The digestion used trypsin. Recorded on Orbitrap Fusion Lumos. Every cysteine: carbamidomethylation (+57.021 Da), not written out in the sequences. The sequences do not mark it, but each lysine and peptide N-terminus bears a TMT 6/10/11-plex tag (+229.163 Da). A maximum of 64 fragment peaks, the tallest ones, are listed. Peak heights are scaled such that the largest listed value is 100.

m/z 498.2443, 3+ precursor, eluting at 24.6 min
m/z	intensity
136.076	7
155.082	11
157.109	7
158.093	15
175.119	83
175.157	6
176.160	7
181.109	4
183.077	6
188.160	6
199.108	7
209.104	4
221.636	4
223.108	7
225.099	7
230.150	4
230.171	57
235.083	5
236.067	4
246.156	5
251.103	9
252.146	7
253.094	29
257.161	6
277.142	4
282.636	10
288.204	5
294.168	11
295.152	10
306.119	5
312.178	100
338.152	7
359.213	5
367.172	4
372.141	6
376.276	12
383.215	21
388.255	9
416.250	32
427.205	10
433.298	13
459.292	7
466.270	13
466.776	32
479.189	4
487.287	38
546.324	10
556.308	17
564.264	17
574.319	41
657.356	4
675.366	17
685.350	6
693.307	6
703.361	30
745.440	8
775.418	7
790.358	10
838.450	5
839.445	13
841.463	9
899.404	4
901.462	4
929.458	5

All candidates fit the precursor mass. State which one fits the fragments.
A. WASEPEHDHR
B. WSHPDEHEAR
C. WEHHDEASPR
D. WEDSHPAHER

Which one? A, WASEPEHDHR.

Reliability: near certain, 99%
Peak annotations:
  157.109 y1-H2O
  158.093 y1-NH3
  175.119 y1
  225.099 int. HD-CO
  230.171 whole tag
  253.094 int. HD
  282.636 y4²⁺
  294.168 y2-H2O
  295.152 y2-NH3
  312.178 y2
  338.152 y5-H2O²⁺
  388.255 a1
  416.250 b1
  427.205 y3
  459.292 a2
  479.189 int. PEHD
  487.287 b2
  546.324 a3
  556.308 b3-H2O
  564.264 y4
  574.319 b3
  675.366 a4
  685.350 b4-H2O
  693.307 y5
  703.361 b4
  790.358 y6
  901.462 a6
  929.458 b6